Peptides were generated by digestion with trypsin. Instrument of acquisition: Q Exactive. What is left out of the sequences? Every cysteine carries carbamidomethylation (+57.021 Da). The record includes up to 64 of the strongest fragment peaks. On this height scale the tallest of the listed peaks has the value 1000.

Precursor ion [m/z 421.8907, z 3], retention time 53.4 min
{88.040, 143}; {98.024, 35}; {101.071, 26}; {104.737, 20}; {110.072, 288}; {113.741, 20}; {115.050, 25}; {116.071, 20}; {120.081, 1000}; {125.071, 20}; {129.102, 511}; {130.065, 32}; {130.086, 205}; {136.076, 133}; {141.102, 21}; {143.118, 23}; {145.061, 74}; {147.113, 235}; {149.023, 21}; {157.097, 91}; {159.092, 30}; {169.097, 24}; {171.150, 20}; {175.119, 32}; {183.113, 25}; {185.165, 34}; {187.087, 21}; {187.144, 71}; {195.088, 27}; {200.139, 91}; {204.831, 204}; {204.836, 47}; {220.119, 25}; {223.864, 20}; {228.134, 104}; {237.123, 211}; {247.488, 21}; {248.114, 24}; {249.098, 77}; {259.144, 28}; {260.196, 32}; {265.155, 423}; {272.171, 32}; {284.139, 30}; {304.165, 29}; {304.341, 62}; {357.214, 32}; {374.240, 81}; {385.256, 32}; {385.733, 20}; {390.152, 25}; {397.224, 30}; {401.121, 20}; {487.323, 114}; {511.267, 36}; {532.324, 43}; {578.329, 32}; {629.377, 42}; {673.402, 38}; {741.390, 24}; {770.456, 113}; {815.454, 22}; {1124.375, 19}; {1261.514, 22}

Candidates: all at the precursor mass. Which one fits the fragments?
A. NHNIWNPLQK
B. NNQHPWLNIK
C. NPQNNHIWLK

(B)
Counting the matched b and y ions gives 1 for A, 7 for B and 2 for C.

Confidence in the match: 0.99
What each peak is: Imm-Q at 101.071 | Imm-H at 110.072 | y1-18 at 129.102 | y1-17 at 130.086 | y1 at 147.113 | Imm-W at 159.092 | y2 at 260.196 | y3-17 at 357.214 | y3 at 374.240 | y6(2+) at 385.733 | internal-PWL at 397.224 | y4 at 487.323 | internal-PWLN at 511.267 | y5 at 673.402 | y6 at 770.456